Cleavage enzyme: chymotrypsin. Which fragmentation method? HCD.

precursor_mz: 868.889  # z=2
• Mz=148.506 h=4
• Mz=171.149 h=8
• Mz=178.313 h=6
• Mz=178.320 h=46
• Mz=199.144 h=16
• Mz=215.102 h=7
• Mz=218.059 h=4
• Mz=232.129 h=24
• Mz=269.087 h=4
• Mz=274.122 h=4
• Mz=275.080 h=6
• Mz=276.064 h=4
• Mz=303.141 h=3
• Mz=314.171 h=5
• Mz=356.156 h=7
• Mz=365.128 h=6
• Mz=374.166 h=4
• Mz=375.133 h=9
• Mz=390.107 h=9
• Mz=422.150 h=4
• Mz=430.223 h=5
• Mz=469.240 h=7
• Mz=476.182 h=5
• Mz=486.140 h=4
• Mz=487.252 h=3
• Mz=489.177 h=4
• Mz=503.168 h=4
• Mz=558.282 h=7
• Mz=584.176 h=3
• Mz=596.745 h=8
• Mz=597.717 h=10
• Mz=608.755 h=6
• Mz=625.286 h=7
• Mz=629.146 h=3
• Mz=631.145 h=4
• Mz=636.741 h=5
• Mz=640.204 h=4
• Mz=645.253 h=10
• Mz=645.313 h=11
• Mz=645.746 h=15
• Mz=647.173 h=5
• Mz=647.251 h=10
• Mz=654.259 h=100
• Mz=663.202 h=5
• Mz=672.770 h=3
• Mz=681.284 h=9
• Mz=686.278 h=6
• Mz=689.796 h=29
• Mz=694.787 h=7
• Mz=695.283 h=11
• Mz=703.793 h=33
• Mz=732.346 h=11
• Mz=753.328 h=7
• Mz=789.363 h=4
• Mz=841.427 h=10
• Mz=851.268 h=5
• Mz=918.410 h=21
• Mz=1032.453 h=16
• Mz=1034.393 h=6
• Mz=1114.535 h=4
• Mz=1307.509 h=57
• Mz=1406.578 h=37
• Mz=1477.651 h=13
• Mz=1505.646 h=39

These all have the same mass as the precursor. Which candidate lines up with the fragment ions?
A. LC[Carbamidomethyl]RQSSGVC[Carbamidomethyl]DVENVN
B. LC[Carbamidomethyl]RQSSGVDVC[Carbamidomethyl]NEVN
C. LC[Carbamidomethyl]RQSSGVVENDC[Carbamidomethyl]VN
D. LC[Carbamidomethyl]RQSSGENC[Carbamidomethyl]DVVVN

Candidate D. Compare the matched b and y ions: 9 for A, 9 for B, 9 for C and 16 for D.

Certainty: 99%
Annotation: int. VV-CO (171.15), int. VV (199.14), y2-NH3 (215.10), y2 (232.13), b2 (274.12), int. NC[Carbamidomethyl] (275.08), int. C[Carbamidomethyl]D (276.06), y3-NH3 (314.17), int. C[Carbamidomethyl]DV (375.13), int. NC[Carbamidomethyl]D (390.11), b3 (430.22), int. NC[Carbamidomethyl]DV (489.18), b4 (558.28), b10^2 (596.75), b11-H2O^2 (645.25), b5 (645.31), b11-NH3^2 (645.75), b11^2 (654.26), b12-H2O^2 (694.79), b12-NH3^2 (695.28), b12^2 (703.79), b6 (732.35), b13^2 (753.33), b7 (789.36), b8 (918.41), b9 (1032.45), b11 (1307.51), b12 (1406.58), a13 (1477.65), b13 (1505.65)